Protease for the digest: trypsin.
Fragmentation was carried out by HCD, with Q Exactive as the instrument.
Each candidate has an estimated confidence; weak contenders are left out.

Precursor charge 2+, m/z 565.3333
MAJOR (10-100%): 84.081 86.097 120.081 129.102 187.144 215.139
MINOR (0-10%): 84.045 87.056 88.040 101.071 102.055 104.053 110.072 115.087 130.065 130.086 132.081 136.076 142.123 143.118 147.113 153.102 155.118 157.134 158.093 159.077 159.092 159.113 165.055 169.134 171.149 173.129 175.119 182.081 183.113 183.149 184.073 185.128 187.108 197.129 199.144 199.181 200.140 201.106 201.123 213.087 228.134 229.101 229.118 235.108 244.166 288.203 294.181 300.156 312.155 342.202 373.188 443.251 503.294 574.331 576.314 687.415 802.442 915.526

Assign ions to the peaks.
y1 175.119 | y2 288.203 | y4 503.294 | y5 574.331 | y6 687.415 | y7 802.442 | y8 915.526 | b2 215.139 | b4 443.251 | y1-NH3 158.093 | b2-H2O 197.129 | a2 187.144 | int IA-CO 157.134 | int IA 185.128 | int NI-CO 200.140 | int ID-CO 201.123 | int NI 228.134 | int ID 229.118 | int DIA 300.156 | int LID 342.202 | Imm-L/I 86.097 | Imm-N 87.056 | Imm-D 88.040

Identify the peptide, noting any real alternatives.
TLIDIATNIR (almost certain, 99%)

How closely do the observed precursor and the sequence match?
The calculated m/z is 565.3324, so the error is +1.6 ppm.

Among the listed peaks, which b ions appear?
b2 and b4.

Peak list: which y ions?
y1, y2, y4, y5, y6, y7 and y8.

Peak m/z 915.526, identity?
The peak at m/z 915.526 is the ion y8, which here means the last 8 residues (IDIATNIR), charge 1+.